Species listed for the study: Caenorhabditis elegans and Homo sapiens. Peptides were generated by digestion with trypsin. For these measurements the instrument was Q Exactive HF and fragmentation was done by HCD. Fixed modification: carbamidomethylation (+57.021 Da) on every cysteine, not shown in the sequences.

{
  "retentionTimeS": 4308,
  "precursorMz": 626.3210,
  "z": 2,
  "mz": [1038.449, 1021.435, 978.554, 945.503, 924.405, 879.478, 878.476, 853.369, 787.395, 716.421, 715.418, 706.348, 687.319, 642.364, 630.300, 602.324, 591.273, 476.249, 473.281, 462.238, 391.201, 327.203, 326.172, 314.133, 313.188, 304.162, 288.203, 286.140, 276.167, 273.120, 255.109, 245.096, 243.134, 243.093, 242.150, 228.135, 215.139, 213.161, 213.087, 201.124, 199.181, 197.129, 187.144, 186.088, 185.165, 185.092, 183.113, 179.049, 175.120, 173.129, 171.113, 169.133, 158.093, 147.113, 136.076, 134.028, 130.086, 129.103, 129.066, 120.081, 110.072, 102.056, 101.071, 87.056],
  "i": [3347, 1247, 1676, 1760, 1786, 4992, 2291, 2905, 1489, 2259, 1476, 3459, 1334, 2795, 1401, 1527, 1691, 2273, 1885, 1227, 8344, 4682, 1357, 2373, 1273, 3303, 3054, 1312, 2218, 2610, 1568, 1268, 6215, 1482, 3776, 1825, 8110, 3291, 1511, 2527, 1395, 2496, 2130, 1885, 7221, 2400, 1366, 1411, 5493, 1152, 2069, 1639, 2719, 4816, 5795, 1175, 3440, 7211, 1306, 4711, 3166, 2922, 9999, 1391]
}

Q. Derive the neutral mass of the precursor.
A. In daltons, 1250.627, from (m/z − 1.00728) × 2.

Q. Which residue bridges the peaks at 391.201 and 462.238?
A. Peak-to-peak difference 71.037; matches alanine (A), residue mass 71.037.

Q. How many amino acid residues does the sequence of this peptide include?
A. It has 11 residues.

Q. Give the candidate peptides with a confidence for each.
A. IETTTPFAPM[Oxidation]K
Reliability: very high

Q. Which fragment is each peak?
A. 102.056 (imm E); 120.081 (imm F); 129.103 (y1-H2O); 130.086 (y1-NH3); 147.113 (y1); 215.139 (a2); 243.134 (b2); 326.172 (b3-H2O); 327.203 (y3-CH4SO); 391.201 (y3); 462.238 (y4); 642.364 (y6-CH4SO); 945.503 (y9-CH4SO)

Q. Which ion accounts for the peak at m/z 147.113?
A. The signal at m/z 147.113 corresponds to y1, namely the last residue (K), charge 1+.

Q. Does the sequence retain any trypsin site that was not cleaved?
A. None.

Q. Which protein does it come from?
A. CYtochrome P450 family (cyp-34a8, O44658, Caenorhabditis elegans), residues 475 to 485.

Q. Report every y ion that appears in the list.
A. y1, y3 and y4.